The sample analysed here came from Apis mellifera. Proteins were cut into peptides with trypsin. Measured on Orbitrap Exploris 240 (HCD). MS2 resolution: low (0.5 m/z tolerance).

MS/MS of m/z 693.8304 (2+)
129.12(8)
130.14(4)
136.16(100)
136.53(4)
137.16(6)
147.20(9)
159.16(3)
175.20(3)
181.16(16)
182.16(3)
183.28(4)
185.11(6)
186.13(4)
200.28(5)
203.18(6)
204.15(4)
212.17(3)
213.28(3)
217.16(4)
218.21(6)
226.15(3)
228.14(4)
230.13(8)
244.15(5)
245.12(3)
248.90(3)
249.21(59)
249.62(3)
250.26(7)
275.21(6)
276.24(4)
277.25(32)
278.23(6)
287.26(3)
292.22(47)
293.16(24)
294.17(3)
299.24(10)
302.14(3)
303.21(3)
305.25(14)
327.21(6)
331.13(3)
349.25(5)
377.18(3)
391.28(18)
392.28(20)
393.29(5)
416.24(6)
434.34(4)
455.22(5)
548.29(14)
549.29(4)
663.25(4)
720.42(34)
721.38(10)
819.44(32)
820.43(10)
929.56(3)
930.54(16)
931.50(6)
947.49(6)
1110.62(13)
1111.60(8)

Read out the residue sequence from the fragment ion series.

The precursor's neutral mass is 1385.646 Da, given m/z 693.8304 and charge 2+.

Starting from water plus a proton (19.018), the y series reads from the C-terminus:
y1 147.20: +128.18 = K/Q
y2 218.21: +71.01 = A
y3 305.25: +87.04 = S
y4 434.34: +129.09 = E
y5 548.29: +113.95 = N
y7 720.42: +172.13 = a gap that fits A + T, or D + G (order open)
y8 819.44: +99.02 = V
y9 947.49: +128.05 = K/Q
y10 1110.62: +163.13 = Y
From the final y ion to the whole peptide (MH+): 276.03 = a gap that fits E + F, or E + M(+15.99), or L/I + Y (order open)

From these steps alone: [276.03 Da]Y(K/Q)V[172.13 Da]NESA(K/Q).

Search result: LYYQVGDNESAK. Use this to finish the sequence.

The gap of 276.03 is LY, calculated 276.147.
The gap of 172.13 is GD, calculated 172.048.
The whole peptide comes to 1385.646 Da, against 1385.646 measured.

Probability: 0.99
Explained peaks: 136.16 [imm(Y)], 249.21 [a2], 720.42 [y7], 277.25 [b2], 819.44 [y8], 930.54 [y9-NH3], 548.29 [y5], 305.25 [y3], 1110.62 [y10], 721.38 [y7 iso1], 820.43 [y8 iso1], 147.20 [y1], 1111.60 [y10 iso1], 129.12 [y1-H2O], 947.49 [y9], 416.24 [y4-H2O], 931.50 [y9-NH3 iso1], 218.21 [y2], 200.28 [y2-H2O], 434.34 [y4], 549.29 [y5 iso1], 929.56 [y9-H2O], 287.26 [y3-H2O]